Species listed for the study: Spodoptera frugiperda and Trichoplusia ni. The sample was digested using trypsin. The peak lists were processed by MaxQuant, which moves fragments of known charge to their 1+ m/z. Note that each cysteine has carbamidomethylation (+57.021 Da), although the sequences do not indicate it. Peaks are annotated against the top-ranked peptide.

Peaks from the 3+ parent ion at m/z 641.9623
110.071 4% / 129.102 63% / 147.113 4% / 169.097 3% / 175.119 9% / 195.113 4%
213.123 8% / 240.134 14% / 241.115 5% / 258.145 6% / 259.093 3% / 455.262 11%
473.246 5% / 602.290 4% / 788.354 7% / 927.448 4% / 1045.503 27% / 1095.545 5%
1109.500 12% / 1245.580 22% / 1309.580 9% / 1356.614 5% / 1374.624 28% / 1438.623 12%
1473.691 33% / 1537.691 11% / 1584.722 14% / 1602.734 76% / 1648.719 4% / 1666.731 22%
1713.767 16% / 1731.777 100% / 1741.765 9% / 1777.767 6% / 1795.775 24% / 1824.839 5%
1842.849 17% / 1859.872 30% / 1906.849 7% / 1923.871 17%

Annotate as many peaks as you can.
1731.78  y16-64
1602.73  b15
1473.69  y14-64
1374.62  y13-64
1045.50  y10-64
1795.78  y16
1666.73  y15
1245.58  y12-64
1923.87  p
1584.72  b15-18
240.13  b2-18
1109.50  y10
1438.62  y13
1537.69  y14
1309.58  y12
175.12  y1
788.35  y8-64
258.15  b2
1777.77  y16-18
241.12  b2-17
473.25  y5-64
1648.72  y15-18
602.29  y6-64
259.09  EE internal

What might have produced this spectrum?
KEEVEAETRGEESAGM[+15.9949]R
Posterior probability: 99%
Could also be: none close

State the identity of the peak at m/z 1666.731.
Peak m/z 1666.731 -> y15: the last 15 residues (EVEAETRGEESAGMR), charge 1+.

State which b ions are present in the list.
b2 and b15.

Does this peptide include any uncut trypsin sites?
The missed-cleavage count is 2, with no cut after K1 and R9.